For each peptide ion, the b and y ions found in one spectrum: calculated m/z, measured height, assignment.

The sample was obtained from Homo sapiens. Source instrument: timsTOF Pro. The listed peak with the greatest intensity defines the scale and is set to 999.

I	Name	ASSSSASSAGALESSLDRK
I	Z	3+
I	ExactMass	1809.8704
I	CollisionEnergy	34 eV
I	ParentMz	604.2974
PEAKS
309.682/730 y5^2
418.241/407 y3
531.325/413 y4
538.291/646 y10^2
573.809/610 y11^2
617.325/784 y12^2
618.357/520 y5
660.841/676 y13^2
696.360/371 y14^2
705.389/526 y6
739.876/544 y15^2
783.392/347 y16^2
826.908/592 y17^2
834.432/999 y7
864.369/407 b11
870.424/628 y18^2
947.516/473 y8
1018.553/532 y9
1075.574/275 y10
1146.611/281 y11
1233.643/197 y12
//

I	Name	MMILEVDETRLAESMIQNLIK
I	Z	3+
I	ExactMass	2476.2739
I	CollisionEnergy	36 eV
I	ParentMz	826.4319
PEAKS
376.172/571 b3
473.773/635 y8^2
489.256/999 b4
618.299/400 b5
701.857/649 b12^2
717.367/714 b6
728.466/78 y6
823.451/442 y14^2
880.964/657 y15^2
930.498/757 y16^2
961.437/314 b8
995.020/699 y17^2
1051.562/999 y18^2
1108.104/585 y19^2
1218.586/471 b10
//

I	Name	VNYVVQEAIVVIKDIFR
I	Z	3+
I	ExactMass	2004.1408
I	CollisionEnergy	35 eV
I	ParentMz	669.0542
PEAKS
377.182/663 b3
435.271/630 y3
476.250/495 b4
550.298/479 y4
575.319/932 b5
678.393/327 y5
715.922/772 y12^2
765.456/999 y13^2
791.477/235 y6
890.546/697 y7
896.522/873 y15^2
989.614/512 y8
1102.698/201 y9
1173.735/470 y10
//

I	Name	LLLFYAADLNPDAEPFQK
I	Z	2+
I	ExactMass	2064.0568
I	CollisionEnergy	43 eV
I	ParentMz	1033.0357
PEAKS
340.259/741 b3
487.328/101 b4
519.293/999 y4
648.335/640 y5
650.391/662 b5
719.372/528 y6
721.428/550 b6
792.465/977 b7
907.492/573 b8
931.452/842 y8
1020.576/730 b9
1045.495/550 y9
1134.619/808 b10
1273.606/606 y11
1344.643/831 y12
1415.680/988 y13
1546.779/629 b14
//